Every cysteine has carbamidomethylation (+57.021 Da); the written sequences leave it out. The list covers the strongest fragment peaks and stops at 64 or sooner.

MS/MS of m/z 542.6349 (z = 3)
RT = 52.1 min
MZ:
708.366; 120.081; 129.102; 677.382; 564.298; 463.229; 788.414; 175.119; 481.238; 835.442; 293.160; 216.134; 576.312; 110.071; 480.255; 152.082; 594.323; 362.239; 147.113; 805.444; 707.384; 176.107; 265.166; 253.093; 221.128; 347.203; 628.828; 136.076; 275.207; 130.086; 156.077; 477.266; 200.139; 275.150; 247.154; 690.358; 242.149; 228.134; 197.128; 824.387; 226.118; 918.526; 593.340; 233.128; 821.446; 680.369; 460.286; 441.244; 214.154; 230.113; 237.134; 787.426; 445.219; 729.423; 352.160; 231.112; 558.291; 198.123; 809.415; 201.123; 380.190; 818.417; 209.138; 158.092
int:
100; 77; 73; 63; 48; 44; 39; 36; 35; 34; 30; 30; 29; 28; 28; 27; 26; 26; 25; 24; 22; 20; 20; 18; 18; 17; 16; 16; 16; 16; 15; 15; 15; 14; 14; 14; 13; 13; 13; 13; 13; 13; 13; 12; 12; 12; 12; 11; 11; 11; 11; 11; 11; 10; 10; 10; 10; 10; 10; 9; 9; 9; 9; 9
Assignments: y1+ +K at 147.113; y2+ +K at 275.207; y3+ +S at 362.239; y4+ +D at 477.266; y5+ +S at 564.298; y6+ +L at 677.382; y7+ +Q at 805.444; y8+ +I at 918.526; b2+ +(ac)-HI at 293.160; b3+ +S at 380.190; b4+ +T at 481.238; b5+ +L at 594.323; b6+ +N at 708.366; b7+ +I at 821.446; y1-H2O+ at 129.102; y1-NH3+ at 130.086; y7-H2O+ at 787.426; y7-NH3+ at 788.414; b2-H2O+ at 275.150; b4-H2O+ at 463.229; b5-H2O+ at 576.312; b6-H2O+ at 690.358; a1+ at 152.082; a2+ at 265.166; a6+ at 680.369; internal-SK-H2O at 198.123; internal-LN-CO at 200.139; internal-IS at 201.123; internal-IQ-CO at 214.154; internal-SK at 216.134; internal-LN at 228.134; internal-IQ at 242.149; imm H at 110.071
Best match: (ac)-HISTLNIQLSDSKK
Confidence: 0.99
Other candidates: none found
Modifications: acetylation on the N-terminus; Monoisotopic mass: 1624.8784 Da; Intensity explained: 62%; Cleavages seen: 12 of 13; Protein: Myosin-11 (MYH11, P35749); Position in protein: 1365-1378; Observed mass: 1624.883 Da

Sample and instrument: The origin of the sample is Homo sapiens. Recorded for this sample: clinical group: histologically normal; time: adult; material: urinary bladder; extract: SDS-PAGE gel protein fractionation; method: gel fractionation, LTQ Orbitrap Elite; fraction: 12. Digestion enzyme: trypsin. The experiment used HCD for fragmentation.